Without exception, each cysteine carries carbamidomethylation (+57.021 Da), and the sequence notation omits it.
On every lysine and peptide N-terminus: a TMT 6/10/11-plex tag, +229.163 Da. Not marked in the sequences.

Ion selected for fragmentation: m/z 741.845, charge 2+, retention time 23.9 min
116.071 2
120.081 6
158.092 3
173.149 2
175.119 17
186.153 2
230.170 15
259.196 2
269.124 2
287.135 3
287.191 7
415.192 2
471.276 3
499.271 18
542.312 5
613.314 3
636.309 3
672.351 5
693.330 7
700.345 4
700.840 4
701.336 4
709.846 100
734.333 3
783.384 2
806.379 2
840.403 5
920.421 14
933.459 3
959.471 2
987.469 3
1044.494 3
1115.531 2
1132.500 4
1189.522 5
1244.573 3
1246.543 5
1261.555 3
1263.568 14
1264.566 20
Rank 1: GPDNSM[+15.9949]GFGAER
P(correct): 99%
Other possibilities: none in contention
Formula: C58[13C]4H96N17[15N]O22S
Matched intensity: 73%
Bond coverage: 6 of 11
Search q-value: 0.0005
Stretches of unproven order: P2-D3, G7-E11
Fragment matches: {"prec-CH4SO++": 709.846, "b3+": 499.271, "y1+": 175.119, "whole tag": 230.170, "y9-CH4SO+": 920.421, "b1+": 287.191, "immonium F": 120.081, "a5+": 672.351, "b7-CH4SO+": 840.403, "y11-CH4SO+": 1132.500, "b5+": 700.345, "b4+": 613.314, "b9-CH4SO+": 1044.494, "b11-CH4SO+": 1244.573, "y6+": 636.309, "y2-NH3+": 287.135, "y1-NH3+": 158.092, "a3+": 471.276, "b8-CH4SO+": 987.469, "b6-CH4SO+": 783.384, "y8-CH4SO+": 806.379, "b10-CH4SO+": 1115.531, "y4-NH3+": 415.192, "a1+": 259.196}

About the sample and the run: Sample organism: Rattus norvegicus. Protein cleavage by trypsin. Fragmentation was carried out by HCD, with Q Exactive as the instrument.